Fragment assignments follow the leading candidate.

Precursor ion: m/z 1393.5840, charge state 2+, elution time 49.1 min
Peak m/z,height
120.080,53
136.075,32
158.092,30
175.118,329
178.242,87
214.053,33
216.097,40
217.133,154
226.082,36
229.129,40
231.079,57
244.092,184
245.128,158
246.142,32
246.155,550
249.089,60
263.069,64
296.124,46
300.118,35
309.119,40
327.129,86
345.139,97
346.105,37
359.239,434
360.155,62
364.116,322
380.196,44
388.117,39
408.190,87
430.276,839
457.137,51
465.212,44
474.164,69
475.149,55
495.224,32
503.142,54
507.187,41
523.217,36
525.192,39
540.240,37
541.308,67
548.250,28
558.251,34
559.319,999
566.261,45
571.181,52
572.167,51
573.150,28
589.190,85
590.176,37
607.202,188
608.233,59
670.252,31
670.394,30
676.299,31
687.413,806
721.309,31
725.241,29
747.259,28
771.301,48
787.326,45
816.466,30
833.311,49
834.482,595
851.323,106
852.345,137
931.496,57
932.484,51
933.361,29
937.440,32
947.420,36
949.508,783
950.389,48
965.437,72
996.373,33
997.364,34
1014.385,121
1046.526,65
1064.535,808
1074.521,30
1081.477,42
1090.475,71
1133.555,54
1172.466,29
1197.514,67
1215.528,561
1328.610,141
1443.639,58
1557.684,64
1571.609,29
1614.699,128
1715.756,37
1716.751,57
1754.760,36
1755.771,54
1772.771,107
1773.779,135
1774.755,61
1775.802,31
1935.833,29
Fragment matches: 120.080: immonium F, 136.075: immonium Y, 158.092: y1-NH3, 175.118: y1, 216.097: a2, 217.133: PF-CO internal, 226.082: b2-H2O, 229.129: y2-NH3, 231.079: TM(+15.99)-H2O internal, 244.092: b2, 245.128: PF internal, 246.155: y2, 249.089: TM(+15.99) internal, 263.069: M(+15.99)D internal, 327.129: b3-H2O, 345.139: b3, 346.105: TM(+15.99)D-H2O internal, 359.239: y3, 360.155: DPF internal, 364.116: TM(+15.99)D internal, 408.190: PFY internal, 430.276: y4, 465.212: PFYG internal, 474.164: b4-H2O, 475.149: b4-NH3, 507.187: M(+15.99)DPF internal, 523.217: DPFY internal, 541.308: y5-H2O, 559.319: y5, 566.261: PFYGT internal, 589.190: b5-H2O, 590.176: b5-NH3, 607.202: b5, 687.413: y6, 787.326: b7-CH4SO, 816.466: y7-H2O, 833.311: b7-H2O, 834.482: y7, 851.323: b7, 931.496: y8-H2O, 932.484: y8-NH3, 949.508: y8, 950.389: b8-CH4SO, 996.373: b8-H2O, 997.364: b8-NH3, 1014.385: b8, 1046.526: y9-H2O, 1064.535: y9, 1081.477: y19-H2O²⁺, 1090.475: y19²⁺, 1197.514: y10-H2O, 1215.528: y10, 1328.610: y11, 1443.639: y12, 1557.684: y13, 1614.699: y14, 1715.756: y15, 1716.751: y15 13C, 1754.760: y16-H2O, 1755.771: y16-H2O 13C, 1772.771: y16, 1773.779: y16 13C, 1935.833: y17
Sequence: NETM(+15.99)DPFYGTGNDIC(+47.98)DDFKEALAR (90%)
Modifications: oxidation on M4 and trioxidation on C15 | Chemical formula: C116H172N30O46S2 | Monoisotopic mass: 2785.1483 Da | Precursor mass error: +1.8 ppm

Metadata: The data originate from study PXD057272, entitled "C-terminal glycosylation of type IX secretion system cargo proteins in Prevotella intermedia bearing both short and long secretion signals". The specimen is from Prevotella intermedia ATCC 25611 = DSM 20706. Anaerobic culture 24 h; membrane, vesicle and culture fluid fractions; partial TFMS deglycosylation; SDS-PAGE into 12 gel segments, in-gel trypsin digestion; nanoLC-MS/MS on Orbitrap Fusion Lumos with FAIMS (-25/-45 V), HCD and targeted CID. Experimental condition: strain: ATCC 25611; medium: brain-heart infusion and tryptic soy broth with hemin, vitamin K and cysteine; time: 24 h growth. enzyme=trypsin. Measurements were performed with Orbitrap Fusion Lumos as the instrument.